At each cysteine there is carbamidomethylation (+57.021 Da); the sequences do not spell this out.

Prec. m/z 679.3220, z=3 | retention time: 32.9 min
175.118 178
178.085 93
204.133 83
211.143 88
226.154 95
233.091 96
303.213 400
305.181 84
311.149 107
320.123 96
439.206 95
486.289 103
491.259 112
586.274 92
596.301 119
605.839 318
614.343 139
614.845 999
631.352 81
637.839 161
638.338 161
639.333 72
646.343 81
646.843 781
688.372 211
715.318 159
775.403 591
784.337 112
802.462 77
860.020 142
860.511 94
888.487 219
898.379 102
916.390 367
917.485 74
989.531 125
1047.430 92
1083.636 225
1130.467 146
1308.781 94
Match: [+26.0157]-HFQFESNMTLSGAAADKR
Conf.: fair
Precursor neutral mass: 2034.944 Da
Fragment annotation:
175.118 178 y1
178.085 93 unassigned
204.133 83 unassigned
211.143 88 unassigned
226.154 95 unassigned
233.091 96 unassigned
303.213 400 y2
305.181 84 unassigned
311.149 107 b2
320.123 96 unassigned
439.206 95 b3
486.289 103 unassigned
491.259 112 unassigned
586.274 92 b4
596.301 119 unassigned
605.839 318 unassigned
614.343 139 unassigned
614.845 999 unassigned
631.352 81 y6
637.839 161 unassigned
638.338 161 unassigned
639.333 72 unassigned
646.343 81 unassigned
646.843 781 unassigned
688.372 211 y7
715.318 159 b5
775.403 591 y8
784.337 112 b6-H2O
802.462 77 unassigned
860.020 142 unassigned
860.511 94 unassigned
888.487 219 y9
898.379 102 b7-H2O
916.390 367 b7
917.485 74 unassigned
989.531 125 y10
1047.430 92 b8
1083.636 225 unassigned
1130.467 146 b9-H2O
1308.781 94 unassigned

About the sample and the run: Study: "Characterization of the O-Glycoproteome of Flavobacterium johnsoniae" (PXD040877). Sampled organism(s): Flavobacterium johnsoniae UW101. Sample conditions: strain: UW101; material: soluble fraction; extract: SDS-PAGE gel bands, trypsin digest. Protease used: trypsin. The instrument used was Orbitrap Fusion Lumos.